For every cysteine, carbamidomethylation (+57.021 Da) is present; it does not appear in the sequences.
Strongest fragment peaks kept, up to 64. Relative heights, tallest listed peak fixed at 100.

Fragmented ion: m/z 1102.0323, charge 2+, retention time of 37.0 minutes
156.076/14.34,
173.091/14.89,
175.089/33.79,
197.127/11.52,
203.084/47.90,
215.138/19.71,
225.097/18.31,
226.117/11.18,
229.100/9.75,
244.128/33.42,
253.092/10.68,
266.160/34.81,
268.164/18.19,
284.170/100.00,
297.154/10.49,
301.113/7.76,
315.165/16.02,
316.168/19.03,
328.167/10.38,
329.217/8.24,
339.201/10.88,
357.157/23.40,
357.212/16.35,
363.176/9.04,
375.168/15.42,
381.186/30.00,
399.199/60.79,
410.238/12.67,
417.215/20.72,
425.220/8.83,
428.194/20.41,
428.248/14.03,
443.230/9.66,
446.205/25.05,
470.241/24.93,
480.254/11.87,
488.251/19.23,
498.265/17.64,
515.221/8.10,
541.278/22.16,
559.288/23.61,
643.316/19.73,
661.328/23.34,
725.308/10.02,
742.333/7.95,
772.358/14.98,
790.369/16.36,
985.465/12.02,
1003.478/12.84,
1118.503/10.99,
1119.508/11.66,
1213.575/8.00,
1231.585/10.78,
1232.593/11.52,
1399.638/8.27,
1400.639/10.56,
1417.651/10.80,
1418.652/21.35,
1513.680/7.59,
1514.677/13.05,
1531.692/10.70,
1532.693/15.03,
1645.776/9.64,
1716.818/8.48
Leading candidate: AMITAALNGELDNVEYVN[+0.9840]HK
Reliability: 0.99
Not ruled out: n/a
Elemental formula: C95H151N25O33S | Monoisotopic mass: 2202.0627 Da | Precursor error: -5.7 ppm | Organism: Flavobacterium johnsoniae | Precursor neutral mass: 2202.050 Da | Residues the ladder does not order: A1-M2, G9-E10, N13-V14, H19-K20
Fragment ions: 173.091 is internal TA, 175.089 is a2, 197.127 is internal IT-H2O, 203.084 is b2, 215.138 is internal IT, 225.097 is internal N[+0.9840]H-CO, 226.117 is internal TAA-H2O, 244.128 is internal TAA, 253.092 is internal N[+0.9840]H, 266.160 is y2-H2O, 284.170 is y2, 301.113 is internal NGE, 316.168 is b3, 357.212 is internal ITAA, 381.186 is y3-H2O, 399.199 is y3, 417.215 is b4, 470.241 is b5-H2O, 480.254 is y4-H2O, 488.251 is b5, 498.265 is y4, 515.221 is internal YVN[+0.9840]H, 541.278 is b6-H2O, 559.288 is b6, 661.328 is y5, 772.358 is y6-H2O, 790.369 is y6, 985.465 is y8-H2O, 1003.478 is y8, 1118.503 is y9, 1119.508 is y9 isotope, 1213.575 is y10-H2O, 1231.585 is y10, 1232.593 is y10 isotope, 1399.638 is y12-H2O, 1400.639 is y12-H2O isotope, 1417.651 is y12, 1513.680 is y13-H2O, 1514.677 is y13-NH3, 1531.692 is y13, 1532.693 is y13 isotope

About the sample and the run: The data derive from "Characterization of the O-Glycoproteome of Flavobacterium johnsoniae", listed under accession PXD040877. Species of origin: Flavobacterium johnsoniae UW101. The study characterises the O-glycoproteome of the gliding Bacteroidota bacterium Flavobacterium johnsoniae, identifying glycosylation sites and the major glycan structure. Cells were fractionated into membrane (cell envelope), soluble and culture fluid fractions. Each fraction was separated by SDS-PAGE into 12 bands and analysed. Sample conditions: strain: UW101; material: soluble fraction; extract: SDS-PAGE gel bands, trypsin digest. Digest: trypsin. Data were collected on Orbitrap Fusion Lumos.